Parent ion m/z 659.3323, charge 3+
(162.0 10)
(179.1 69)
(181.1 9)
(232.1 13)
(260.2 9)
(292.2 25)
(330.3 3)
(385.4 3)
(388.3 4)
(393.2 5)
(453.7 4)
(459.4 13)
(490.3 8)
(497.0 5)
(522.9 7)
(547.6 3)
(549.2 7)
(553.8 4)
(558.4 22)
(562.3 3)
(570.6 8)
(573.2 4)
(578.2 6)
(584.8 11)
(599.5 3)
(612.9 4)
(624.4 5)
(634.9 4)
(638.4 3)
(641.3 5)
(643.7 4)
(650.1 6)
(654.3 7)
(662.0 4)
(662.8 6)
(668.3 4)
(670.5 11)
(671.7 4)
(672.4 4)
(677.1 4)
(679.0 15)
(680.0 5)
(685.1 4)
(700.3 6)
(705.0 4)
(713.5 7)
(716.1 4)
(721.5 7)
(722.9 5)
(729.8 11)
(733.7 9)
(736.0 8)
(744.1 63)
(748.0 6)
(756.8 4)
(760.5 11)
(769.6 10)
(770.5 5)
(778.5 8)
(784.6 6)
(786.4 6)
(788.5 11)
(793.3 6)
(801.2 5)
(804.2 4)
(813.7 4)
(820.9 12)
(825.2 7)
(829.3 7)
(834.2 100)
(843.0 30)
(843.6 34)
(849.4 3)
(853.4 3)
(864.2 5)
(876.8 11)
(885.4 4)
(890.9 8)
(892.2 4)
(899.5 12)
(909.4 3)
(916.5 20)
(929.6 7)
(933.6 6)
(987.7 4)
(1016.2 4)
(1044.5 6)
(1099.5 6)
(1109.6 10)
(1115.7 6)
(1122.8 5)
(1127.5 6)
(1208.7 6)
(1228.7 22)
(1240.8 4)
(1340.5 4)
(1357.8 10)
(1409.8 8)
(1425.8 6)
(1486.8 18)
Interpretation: C[+57.0215]VKAVTEGAKAIEEPTIC[+57.0215], probability 99%
Monoisotopic mass: 1974.9754 Da | Mass error: -0.2 ppm | Protein match: NADH-ubiquinone oxidoreductase 75 kDa subunit, mitochondrial (NDUFS1, A0ABM5EMY0)
Fragment ions:
179.1 → y1
232.1 → a2
260.2 → b2
292.2 → y2
388.3 → b3
393.2 → y3
459.4 → b4
490.3 → y4
558.4 → b5 or b11^2
670.5 → b13-H2O^2
744.1 → b14^2
760.5 → a7
788.5 → b7
834.2 → b16-H2O^2
843.0 → b16^2
916.5 → b9
1044.5 → b10
1115.7 → b11
1228.7 → b12
1357.8 → b13
1486.8 → b14

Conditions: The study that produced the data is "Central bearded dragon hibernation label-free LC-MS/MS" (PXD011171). This sample is of Pogona vitticeps origin. Tissue homogenized in RIPA buffer with protease inhibitors, trypsin digestion, nanoLC C18 60 min gradient, Orbitrap Fusion Lumos positive DDA, HCD with ion-trap MS2, label-free quantification, Mascot search. Proteolytic enzyme: trypsin. MS/MS acquired on Orbitrap Fusion Lumos. Fragment tolerance: 0.5 m/z.